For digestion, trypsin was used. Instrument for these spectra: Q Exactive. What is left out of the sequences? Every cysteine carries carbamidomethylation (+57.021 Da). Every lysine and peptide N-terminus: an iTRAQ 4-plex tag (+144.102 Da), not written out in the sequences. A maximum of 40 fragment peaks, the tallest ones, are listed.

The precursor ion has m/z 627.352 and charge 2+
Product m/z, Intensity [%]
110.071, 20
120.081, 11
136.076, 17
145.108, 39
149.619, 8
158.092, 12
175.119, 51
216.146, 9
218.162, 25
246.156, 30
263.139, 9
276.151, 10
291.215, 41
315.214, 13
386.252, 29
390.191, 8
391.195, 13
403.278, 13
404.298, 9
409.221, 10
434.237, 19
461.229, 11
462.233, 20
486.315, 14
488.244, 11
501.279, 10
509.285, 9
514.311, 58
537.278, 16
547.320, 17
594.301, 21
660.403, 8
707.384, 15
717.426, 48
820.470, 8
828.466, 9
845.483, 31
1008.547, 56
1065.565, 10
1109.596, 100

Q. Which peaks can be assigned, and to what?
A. 175.12 y1+ +R, 434.24 y4+ +TAS, 547.32 y5+ +L, 660.40 y6+ +I, 717.43 y7+ +G, 845.48 y8+ +Q, 1008.55 y9+ +Y, 246.16 b1+ +T, 409.22 b2+ +Y, 537.28 b3+ +Q, 594.30 b4+ +G, 707.38 b5+ +I, 820.47 b6+ +L, 158.09 y1-NH3+, 218.16 a1+, 509.29 a3+, 462.23 internal YQGI, 136.08 imm Y, 145.11 intact tag

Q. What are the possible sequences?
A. TYQGILTASR - 99%

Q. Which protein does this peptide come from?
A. Protein phosphatase Slingshot homolog 3 (Ssh3, Q8K330), residues 459 to 468.

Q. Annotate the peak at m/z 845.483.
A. It is y8+ at m/z 845.483: the last 8 residues (QGILTASR), charge 1+.

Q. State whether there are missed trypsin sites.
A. It has none.

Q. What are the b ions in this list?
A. b1, b2, b3, b4, b5 and b6.